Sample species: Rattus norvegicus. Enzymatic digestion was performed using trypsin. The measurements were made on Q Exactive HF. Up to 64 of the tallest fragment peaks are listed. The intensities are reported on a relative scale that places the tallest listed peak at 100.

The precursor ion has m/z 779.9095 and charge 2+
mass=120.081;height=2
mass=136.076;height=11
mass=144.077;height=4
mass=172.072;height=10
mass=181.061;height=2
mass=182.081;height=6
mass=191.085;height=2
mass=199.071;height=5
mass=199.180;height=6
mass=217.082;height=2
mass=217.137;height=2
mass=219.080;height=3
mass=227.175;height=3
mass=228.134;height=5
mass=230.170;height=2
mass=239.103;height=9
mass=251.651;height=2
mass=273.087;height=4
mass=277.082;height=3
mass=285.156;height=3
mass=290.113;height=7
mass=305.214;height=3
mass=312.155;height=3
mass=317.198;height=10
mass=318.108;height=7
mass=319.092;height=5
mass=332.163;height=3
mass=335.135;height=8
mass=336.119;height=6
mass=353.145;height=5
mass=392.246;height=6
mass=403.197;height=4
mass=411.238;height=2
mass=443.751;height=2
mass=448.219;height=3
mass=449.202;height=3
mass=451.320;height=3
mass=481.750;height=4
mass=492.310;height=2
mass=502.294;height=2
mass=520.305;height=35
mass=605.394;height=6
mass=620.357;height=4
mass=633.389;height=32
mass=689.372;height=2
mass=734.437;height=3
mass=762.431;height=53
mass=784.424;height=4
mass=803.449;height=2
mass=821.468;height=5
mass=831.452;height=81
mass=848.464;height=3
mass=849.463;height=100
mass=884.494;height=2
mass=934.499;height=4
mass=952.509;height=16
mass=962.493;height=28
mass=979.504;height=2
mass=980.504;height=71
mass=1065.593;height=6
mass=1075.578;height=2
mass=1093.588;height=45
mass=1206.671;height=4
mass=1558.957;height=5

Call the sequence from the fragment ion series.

The precursor's neutral mass is 1557.804 Da, given m/z 779.9095 and charge 2+.

y series, C-terminal end first, starting from the mass of water plus a proton (19.018):
y1 182.081: +163.063 = Y
y2 239.103: +57.022 = G
y3 353.145: +114.042 = N
Remaining mass between the last y ion and MH+: 1205.67 = a gap, left open

b-ion ladder, read starting at the N-terminus, from a single proton (1.007):
b1 392.246: +391.239 = S with the terminal +304.21
b2 520.305: +128.059 = Q
b3 633.389: +113.084 = L/I
b4 762.431: +129.042 = E
b5 849.463: +87.032 = S
b6 980.504: +131.041 = M
b7 1093.588: +113.084 = L/I
b8 1206.671: +113.083 = L/I
Whole peptide (MH+, less water) minus the last b ion: 334.13 = a gap, left open

Record: peptide [+304.2071]-SQIESMLINGY, matched; mass 1557.803 Da, calculated. The masses do not tell L from I, so that choice is not read from the ladders.

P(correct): 0.99
Peak annotations:
- 849.463: b5
- 831.452: b5-H2O
- 980.504: b6
- 762.431: b4
- 1093.588: b7
- 520.305: b2
- 633.389: b3
- 962.493: b6-H2O
- 952.509: a6
- 136.076: imm. Y
- 172.072: internal-NG
- 239.103: y2
- 335.135: y3-H2O
- 182.081: y1
- 392.246: b1
- 1065.593: a7
- 336.119: y3-NH3
- 199.180: internal-LI-CO
- 605.394: a3
- 228.134: internal-IN
- 199.071: internal-ES-H2O
- 353.145: y3
- 821.468: a5
- 1206.671: b8
- 144.077: internal-NG-CO
- 285.156: internal-ING
- 227.175: internal-LI
- 734.437: a4
- 305.214: intact tag
- 449.202: y4-NH3
- 219.080: internal-SM
- 448.219: y4-H2O
- 332.163: internal-SML
- 502.294: b2-H2O
- 1075.578: b7-H2O
- 217.082: internal-ES
- 492.310: a2
- 191.085: internal-SM-CO